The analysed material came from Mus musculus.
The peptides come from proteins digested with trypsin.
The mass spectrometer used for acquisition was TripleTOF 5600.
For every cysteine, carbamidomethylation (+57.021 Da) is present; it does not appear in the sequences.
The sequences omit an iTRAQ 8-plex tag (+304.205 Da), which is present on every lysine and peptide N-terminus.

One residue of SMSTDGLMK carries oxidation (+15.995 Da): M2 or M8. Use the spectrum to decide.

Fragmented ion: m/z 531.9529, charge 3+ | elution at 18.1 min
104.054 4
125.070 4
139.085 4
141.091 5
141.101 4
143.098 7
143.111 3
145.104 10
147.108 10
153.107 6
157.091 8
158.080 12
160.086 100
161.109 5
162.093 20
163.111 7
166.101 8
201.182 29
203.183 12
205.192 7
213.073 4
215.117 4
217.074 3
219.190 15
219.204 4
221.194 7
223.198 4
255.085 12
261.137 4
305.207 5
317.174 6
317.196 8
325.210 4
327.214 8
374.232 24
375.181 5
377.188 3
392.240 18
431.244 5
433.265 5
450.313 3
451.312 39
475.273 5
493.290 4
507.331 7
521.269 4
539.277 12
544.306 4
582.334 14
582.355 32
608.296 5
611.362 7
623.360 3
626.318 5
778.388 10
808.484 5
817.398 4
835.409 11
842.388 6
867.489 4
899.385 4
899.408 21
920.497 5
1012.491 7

The modification is on M2: SM[Oxidation]STDGLMK. A fit to b2 at 539.277, y2 at 582.355 and b6 at 899.408 is obtained with M2 and not with M8.

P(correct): 0.99
Peak assignments: y1 (451.312); y2 (582.355); y5 (867.489); b1 (392.240); b2 (539.277); b3 (626.318); b5 (842.388); b6 (899.408); b7 (1012.491); b2-H2O (521.269); b3-H2O (608.296); b5-CH4SO (778.388); b6-CH4SO (835.409); imm. M (104.054)